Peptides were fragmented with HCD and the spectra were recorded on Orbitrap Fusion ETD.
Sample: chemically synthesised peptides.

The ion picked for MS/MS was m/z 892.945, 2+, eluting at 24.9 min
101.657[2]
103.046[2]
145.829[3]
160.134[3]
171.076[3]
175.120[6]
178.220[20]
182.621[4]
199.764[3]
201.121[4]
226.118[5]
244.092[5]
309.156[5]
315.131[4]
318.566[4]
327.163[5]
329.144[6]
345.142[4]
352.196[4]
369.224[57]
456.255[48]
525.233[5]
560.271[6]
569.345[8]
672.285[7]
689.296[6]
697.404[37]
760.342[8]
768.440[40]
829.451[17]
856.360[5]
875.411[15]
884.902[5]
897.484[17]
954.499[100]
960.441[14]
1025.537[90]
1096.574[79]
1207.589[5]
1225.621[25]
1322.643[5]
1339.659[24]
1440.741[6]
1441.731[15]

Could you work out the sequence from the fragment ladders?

The precursor, m/z 892.945 with charge state 2+, has neutral mass 1783.875 Da.

From a start of water plus a proton (19.018), the y ions read from the C-terminal end:
y1 175.120: +156.102 = R
y3 369.224: +194.104 = possibly P + P
y4 456.255: +87.031 = S
y5 569.345: +113.090 = L/I
y ion 697.404: +128.059 = tentatively Q, or A + G, order unknown
y ion 768.440: +71.036 = A
y ion 897.484: +129.044 = E
y ion 954.499: +57.015 = G
y ion 1025.537: +71.038 = A
y ion 1096.574: +71.037 = A
y ion 1225.621: +129.047 = E
y ion 1339.659: +114.038 = N
Last y ion to MH+: 445.22 = a gap, left open

We read the b series from the N-terminus, starting from a proton (1.007):
b ion 560.271: +559.264 = a gap, left open
b ion 689.296: +129.025 = E
b ion 760.342: +71.046 = A

Partial sequence: [445.22 Da]NEAAGEA[128.059 Da]LS[194.104 Da]R. Mass does not tell L from I, so L stands for either.

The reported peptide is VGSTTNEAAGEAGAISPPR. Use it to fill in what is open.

445.22 Da is VGSTT, whose residues add up to 445.217.
128.059 Da is GA, whose residues add up to 128.059.
194.104 Da is PP, whose residues add up to 194.106.
Calculated mass 1783.870 Da; observed 1783.875 Da.

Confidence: 99%
What each peak is: 175.12 is y1; 201.12 is int IS; 226.12 is b3-H2O; 244.09 is int NE; 315.13 is int NEA; 327.16 is b4-H2O; 329.14 is int EAAG; 345.14 is int TNE; 352.20 is y3-NH3; 369.22 is y3; 456.26 is y4; 560.27 is b6; 569.35 is y5; 672.29 is b7-NH3; 689.30 is b7; 697.40 is y7; 760.34 is b8; 768.44 is y8; 897.48 is y9; 954.50 is y10; 1025.54 is y11; 1096.57 is y12; 1207.59 is y13-H2O; 1225.62 is y13; 1322.64 is y14-NH3; 1339.66 is y14; 1440.74 is y15